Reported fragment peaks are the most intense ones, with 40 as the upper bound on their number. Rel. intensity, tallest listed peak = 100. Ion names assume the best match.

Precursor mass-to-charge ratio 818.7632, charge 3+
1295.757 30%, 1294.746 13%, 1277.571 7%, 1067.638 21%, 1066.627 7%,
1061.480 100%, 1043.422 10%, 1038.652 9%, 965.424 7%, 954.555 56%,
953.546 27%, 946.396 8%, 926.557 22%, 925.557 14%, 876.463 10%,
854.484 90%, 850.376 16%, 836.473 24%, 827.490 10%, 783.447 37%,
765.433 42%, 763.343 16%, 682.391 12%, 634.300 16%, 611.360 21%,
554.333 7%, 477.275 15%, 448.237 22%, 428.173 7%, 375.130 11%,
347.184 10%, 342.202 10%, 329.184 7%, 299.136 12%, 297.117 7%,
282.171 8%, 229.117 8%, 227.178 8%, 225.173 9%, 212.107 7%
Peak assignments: 229.12 LD internal | 299.14 PNS internal | 329.18 y3-H2O | 342.20 LLD internal | 347.18 y3 | 428.17 PNSE internal | 448.24 y4 | 477.28 b10^2 | 554.33 b5 | 611.36 b6 | 634.30 y6 | 682.39 b7 | 763.34 y7 | 765.43 b8-H2O | 783.45 b8 | 836.47 b9-H2O | 850.38 y8 | 854.48 b9 | 925.56 a10 | 946.40 y9-H2O | 953.55 b10 | 1061.48 y10 | 1066.63 b11 | 1294.75 b13
Best match: RLVGQGATAVLLDVPNSEGETEAK (almost certain, 99%)
Modifications: none; Calculated mass: 2453.2762 Da; Source protein: 3-hydroxyacyl-CoA dehydrogenase type-2 (Hsd17b10, O70351); Species: Rattus norvegicus; Observed mass: 2453.268 Da

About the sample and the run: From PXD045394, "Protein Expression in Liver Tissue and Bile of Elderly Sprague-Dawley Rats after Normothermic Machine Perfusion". The biological material was derived from Rattus norvegicus. The sample: strain: Sprague-Dawley; material: liver tissue. Cleaved with trypsin. Mass spectrometer: impact II.